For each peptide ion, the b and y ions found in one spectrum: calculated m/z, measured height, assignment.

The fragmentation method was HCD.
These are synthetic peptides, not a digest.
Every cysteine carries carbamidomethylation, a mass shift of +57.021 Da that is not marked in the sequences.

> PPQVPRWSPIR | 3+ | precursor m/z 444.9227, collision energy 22
{175.119, 4}[y1] {195.113, 1}[b2] {323.171, 1}[b3] {329.687, 1}[y5++]
{338.200, 2}[b6++] {385.256, 1}[y3] {422.240, 1}[b4] {431.240, 1}[b7++]
{456.264, 4}[y7++] {472.288, 1}[y4] {474.756, 1}[b8++] {505.798, 5}[y8++]
{569.828, 15}[y9++] {579.825, 7}[b10++] {618.354, 100}[y10++] {658.367, 1}[y5]

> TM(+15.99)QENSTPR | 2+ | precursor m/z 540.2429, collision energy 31
{175.119, 7}[y1] {249.090, 31}[b2] {272.172, 25}[y2] {373.219, 9}[y3]
{377.149, 6}[b3] {460.251, 13}[y4] {489.719, 7}[y8++] {506.192, 4}[b4]
{574.294, 27}[y5] {703.337, 34}[y6] {831.396, 100}[y7]

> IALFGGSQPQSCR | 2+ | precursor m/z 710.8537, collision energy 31
{175.119, 4}[y1] {185.128, 50}[b2] {298.213, 29}[b3] {335.150, 4}[y2]
{422.182, 8}[y3] {445.281, 2}[b4] {488.717, 1}[y9++] {502.302, 1}[b5]
{550.240, 3}[y4] {562.251, 8}[y10++] {618.793, 3}[y11++] {647.293, 75}[y5]
{774.414, 2}[b8] {775.352, 11}[y6] {862.384, 12}[y7] {919.405, 26}[y8]
{976.427, 100}[y9] {1123.495, 61}[y10] {1236.579, 12}[y11] {1307.616, 5}[y12]

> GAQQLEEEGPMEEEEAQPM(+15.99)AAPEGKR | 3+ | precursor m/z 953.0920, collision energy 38
{129.066, 40}[b2] {175.119, 54}[y1] {257.124, 60}[b3] {360.235, 36}[y3]
{385.183, 16}[b4] {486.750, 11}[y9++] {498.267, 10}[b5] {586.331, 100}[y5]
{657.368, 33}[y6] {728.405, 29}[y7] {972.493, 49}[y9] {1100.552, 6}[y10]
{1171.589, 9}[y11]

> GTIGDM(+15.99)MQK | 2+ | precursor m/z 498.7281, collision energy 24
{147.113, 32}[y1] {159.076, 11}[b2] {329.182, 3}[b4] {419.694, 60}[y7++]
{553.247, 6}[y4] {668.274, 12}[y5] {725.296, 100}[y6] {838.380, 27}[y7]

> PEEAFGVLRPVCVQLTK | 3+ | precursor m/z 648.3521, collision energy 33
{147.113, 22}[y1] {227.103, 71}[b2] {248.160, 43}[y2] {356.145, 38}[b3]
{361.245, 17}[y3] {427.182, 23}[b4] {472.765, 1}[y8++] {489.303, 6}[y4]
{500.267, 6}[b9++] {550.816, 3}[y9++] {574.251, 6}[b5] {588.372, 2}[y5]
{607.358, 8}[y10++] {631.272, 4}[b6] {656.892, 6}[y11++] {678.342, 14}[b12++]
{685.403, 45}[y12++] {727.877, 6}[b13++] {730.341, 2}[b7] {748.402, 6}[y6]
{758.937, 48}[y13++] {791.906, 6}[b14++] {794.456, 49}[y14++] {847.471, 2}[y7]
{848.448, 2}[b15++] {858.977, 100}[y15++] {923.498, 86}[y16++] {944.523, 12}[y8]
{999.526, 4}[b9] {1100.625, 3}[y9] {1213.708, 2}[y10] {1369.798, 2}[y12]

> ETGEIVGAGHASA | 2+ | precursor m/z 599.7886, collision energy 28
{177.087, 3}[y2] {231.098, 13}[b2] {248.124, 2}[y3] {288.119, 8}[b3]
{385.183, 6}[y4] {391.711, 2}[y9++] {417.162, 22}[b4] {442.204, 15}[y5]
{513.242, 13}[y6] {530.246, 10}[b5] {555.265, 3}[b12++] {570.263, 100}[y7]
{629.314, 5}[b6] {669.331, 74}[y8] {782.416, 30}[y9] {911.458, 3}[y10]
{951.453, 2}[b10] {968.480, 21}[y11] {1069.527, 2}[y12]